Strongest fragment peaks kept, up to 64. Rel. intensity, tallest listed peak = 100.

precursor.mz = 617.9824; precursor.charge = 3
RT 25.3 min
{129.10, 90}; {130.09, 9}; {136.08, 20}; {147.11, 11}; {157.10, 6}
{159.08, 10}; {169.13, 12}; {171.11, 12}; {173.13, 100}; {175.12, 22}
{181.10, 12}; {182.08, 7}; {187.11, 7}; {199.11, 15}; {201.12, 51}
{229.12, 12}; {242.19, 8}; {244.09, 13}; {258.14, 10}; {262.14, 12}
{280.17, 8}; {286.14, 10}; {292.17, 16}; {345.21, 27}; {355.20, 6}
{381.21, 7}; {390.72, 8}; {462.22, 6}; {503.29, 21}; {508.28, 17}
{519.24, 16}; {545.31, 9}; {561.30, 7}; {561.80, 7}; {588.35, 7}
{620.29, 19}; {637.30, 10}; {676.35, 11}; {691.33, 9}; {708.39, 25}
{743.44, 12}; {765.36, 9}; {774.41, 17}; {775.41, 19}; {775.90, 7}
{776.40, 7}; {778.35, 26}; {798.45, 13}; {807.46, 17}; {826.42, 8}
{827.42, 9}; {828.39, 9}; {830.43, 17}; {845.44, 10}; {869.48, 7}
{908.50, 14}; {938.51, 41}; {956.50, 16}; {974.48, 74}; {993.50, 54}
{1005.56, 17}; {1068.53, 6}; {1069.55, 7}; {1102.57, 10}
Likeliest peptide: SLTGVEYKPVSATGAEDK (99%)
Mods: none | Precursor error: -0.4 ppm | Intensity explained: 44% | Bond coverage: 11 of 17 | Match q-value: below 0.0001 | Organism: Canis lupus | Residues the ladder does not order: S1-L2, G4-Y7, P9-V10, A15-E16
Peaks accounted for: y1-H2O = 129.10; y1-NH3 = 130.09; imm(Y) = 136.08; y1 = 147.11; a2 = 173.13; b2 = 201.12; internal-TGV = 258.14; y2 = 262.14; internal-GVE = 286.14; y4 = 462.22; y5 = 519.24; y6 = 620.29; y7 = 691.33; y15++ = 775.90; y15++ isotope = 776.40; y8 = 778.35; y16++ = 826.42; y10 = 974.48; y11 = 1102.57

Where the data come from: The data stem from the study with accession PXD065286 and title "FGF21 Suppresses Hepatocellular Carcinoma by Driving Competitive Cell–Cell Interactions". This sample is of Canis lupus familiaris origin. The study asks how oncogenic hepatocytes trigger cell competition through FGF21, and whether S-nitrosylation of ASK1 drives this. This proteomics run maps S-nitrosylated cysteines on FLAG-tagged canine ASK1 from MDCK cells after tetracycline-induced Scrib knockdown. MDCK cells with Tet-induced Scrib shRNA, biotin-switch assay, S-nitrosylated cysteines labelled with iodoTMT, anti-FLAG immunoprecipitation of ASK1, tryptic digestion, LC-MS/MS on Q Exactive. Sample details: strain: MDCK; material: cells; genotype: FLAG-tagged ASK1 stable expression with tetracycline-inducible Scrib shRNA; extract: biotin switch, anti-FLAG immunoprecipitation of ASK1, trypsin digest. Protease for the digest: trypsin. Instrument | Q Exactive.